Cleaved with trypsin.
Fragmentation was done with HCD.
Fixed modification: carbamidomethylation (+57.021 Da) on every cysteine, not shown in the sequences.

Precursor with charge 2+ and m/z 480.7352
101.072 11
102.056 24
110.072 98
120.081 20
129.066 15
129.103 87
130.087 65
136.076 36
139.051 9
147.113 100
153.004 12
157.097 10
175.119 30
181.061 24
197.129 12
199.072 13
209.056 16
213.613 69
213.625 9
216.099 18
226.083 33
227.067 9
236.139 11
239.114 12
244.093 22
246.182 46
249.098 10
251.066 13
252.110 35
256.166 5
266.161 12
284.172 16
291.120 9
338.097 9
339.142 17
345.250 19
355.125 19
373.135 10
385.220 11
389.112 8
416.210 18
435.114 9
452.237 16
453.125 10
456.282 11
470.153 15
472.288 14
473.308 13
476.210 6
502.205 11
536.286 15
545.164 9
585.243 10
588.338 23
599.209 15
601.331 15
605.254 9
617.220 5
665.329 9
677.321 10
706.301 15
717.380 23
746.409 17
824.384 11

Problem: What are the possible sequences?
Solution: ENEDQVVK
Confidence: secure

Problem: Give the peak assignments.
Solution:
* 101.072 = imm Q
* 102.056 = a1
* 129.103 = y1-H2O
* 130.087 = y1-NH3
* 147.113 = y1
* 216.099 = a2
* 226.083 = b2-H2O
* 227.067 = b2-NH3
* 244.093 = b2
* 246.182 = y2
* 345.250 = y3
* 355.125 = b3-H2O
* 373.135 = b3
* 456.282 = y4-NH3
* 470.153 = b4-H2O
* 473.308 = y4
* 588.338 = y5
* 717.380 = y6

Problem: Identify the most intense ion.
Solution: m/z 147.113 is assigned as y1, that is, the last residue (K), charge 1+.

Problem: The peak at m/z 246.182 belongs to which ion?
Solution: Ion: y2. m/z: 246.182. Corresponds to the last 2 residues (VK), charge 1+.

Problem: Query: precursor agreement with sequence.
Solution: theoretical_mz=480.7353; error=-0.1 ppm.